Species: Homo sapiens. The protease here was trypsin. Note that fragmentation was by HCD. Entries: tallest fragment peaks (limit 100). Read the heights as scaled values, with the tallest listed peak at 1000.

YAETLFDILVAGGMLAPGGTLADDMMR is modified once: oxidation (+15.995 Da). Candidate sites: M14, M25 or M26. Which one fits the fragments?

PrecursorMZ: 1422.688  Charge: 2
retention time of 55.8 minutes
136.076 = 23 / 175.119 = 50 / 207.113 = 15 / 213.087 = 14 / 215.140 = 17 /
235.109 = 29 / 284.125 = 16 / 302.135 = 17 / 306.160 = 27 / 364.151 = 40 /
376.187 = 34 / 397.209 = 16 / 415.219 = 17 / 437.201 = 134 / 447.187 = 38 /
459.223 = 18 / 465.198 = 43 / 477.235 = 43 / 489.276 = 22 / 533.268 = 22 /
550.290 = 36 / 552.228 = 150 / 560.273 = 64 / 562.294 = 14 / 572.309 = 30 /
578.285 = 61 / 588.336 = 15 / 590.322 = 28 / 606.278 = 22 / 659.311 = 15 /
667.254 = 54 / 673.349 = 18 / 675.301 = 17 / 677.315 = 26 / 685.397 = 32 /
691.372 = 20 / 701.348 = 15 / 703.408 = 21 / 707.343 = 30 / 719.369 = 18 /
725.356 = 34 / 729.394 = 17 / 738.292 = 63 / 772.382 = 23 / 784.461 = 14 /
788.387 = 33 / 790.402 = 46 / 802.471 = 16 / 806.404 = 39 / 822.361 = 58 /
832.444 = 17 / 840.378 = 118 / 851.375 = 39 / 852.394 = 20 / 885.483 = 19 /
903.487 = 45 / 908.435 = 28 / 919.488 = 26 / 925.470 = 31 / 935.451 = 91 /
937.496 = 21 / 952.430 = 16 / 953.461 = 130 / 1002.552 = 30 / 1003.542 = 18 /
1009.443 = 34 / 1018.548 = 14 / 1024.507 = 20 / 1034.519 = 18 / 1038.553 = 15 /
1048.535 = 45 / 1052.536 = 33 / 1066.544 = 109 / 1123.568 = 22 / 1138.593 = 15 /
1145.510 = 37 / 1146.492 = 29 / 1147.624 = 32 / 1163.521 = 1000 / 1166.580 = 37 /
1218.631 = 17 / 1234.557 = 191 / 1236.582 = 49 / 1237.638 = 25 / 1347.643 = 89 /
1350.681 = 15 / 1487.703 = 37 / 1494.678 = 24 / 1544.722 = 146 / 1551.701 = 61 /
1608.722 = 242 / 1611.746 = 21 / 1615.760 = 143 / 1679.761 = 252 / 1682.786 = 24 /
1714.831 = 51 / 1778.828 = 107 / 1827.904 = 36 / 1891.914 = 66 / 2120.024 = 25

The residue carrying it is M14: YAETLFDILVAGGM[+15.9949]LAPGGTLADDMMR. y4 at 552.228, y11 at 1163.521 and y12 at 1234.557 can be explained by M14 but not by M25. The signal assigned to y4 at 552.228, y11 at 1163.521 and y12 at 1234.557 is compatible with M14 and not with M26.

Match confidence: high
Ion assignments:
imm. Y: 136.076
y1: 175.119
a2: 207.113
TL internal: 215.140
b2: 235.109
AET-H2O internal: 284.125
AET internal: 302.135
y2: 306.160
b3: 364.151
LFD internal: 376.187
AETL internal: 415.219
y3: 437.201
b4-H2O: 447.187
b4: 465.198
TLFD internal: 477.235
LFDI internal: 489.276
a5: 550.290
y4: 552.228
b5-H2O: 560.273
b5: 578.285
y5: 667.254
b6-H2O: 707.343
b6: 725.356
y6: 738.292
b7-H2O: 822.361
b7: 840.378
y7: 851.375
a8: 925.470
b8-H2O: 935.451
y8: 952.430
b8: 953.461
y9: 1009.443
a9: 1038.553
b9-H2O: 1048.535
b9: 1066.544
y11-H2O: 1145.510
y11-NH3: 1146.492
y11: 1163.521
y12: 1234.557
y13: 1347.643
y15-CH4SO: 1487.703
y14: 1494.678
y16-CH4SO: 1544.722
y15: 1551.701
y16: 1608.722
y17-CH4SO: 1615.760
y17: 1679.761
y18-CH4SO: 1714.831
y18: 1778.828
y19-CH4SO: 1827.904
y19: 1891.914
y21: 2120.024